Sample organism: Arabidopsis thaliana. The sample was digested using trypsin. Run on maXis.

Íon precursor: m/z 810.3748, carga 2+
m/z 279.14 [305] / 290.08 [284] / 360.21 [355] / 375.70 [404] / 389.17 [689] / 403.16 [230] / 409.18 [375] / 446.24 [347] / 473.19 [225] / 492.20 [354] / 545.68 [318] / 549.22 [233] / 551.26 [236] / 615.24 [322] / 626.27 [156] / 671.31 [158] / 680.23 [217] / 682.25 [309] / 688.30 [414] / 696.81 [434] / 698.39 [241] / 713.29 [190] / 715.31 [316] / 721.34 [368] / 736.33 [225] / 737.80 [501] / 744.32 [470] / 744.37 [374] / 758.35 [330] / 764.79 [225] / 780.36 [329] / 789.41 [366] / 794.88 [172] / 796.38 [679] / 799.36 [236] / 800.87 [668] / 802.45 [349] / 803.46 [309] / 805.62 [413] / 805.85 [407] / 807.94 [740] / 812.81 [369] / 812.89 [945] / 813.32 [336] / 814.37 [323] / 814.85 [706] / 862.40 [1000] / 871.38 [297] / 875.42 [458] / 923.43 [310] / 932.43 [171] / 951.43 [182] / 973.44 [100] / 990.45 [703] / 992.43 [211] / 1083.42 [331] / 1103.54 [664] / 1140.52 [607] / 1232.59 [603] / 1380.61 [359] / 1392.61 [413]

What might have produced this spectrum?
NLC[Carbamidomethyl]ELQSSNQSPSR
Confidence in the match: confident, 99%
Other candidates: none in contention

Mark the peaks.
[(403.16, "LC[Carbamidomethyl]E internal"), (446.24, "y4"), (671.31, "y6-NH3"), (688.30, "y12-NH3²⁺"), (696.81, "y12²⁺"), (758.35, "b6"), (862.40, "y8"), (932.43, "b8"), (973.44, "y9-NH3"), (990.45, "y9"), (1103.54, "y10"), (1232.59, "y11"), (1392.61, "y12")]

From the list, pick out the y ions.
y4, y8, y9, y10, y11 and y12.

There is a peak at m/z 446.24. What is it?
m/z 446.24 is due to y4, that is, the last 4 residues (SPSR), charge 1+.

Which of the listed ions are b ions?
b6 and b8.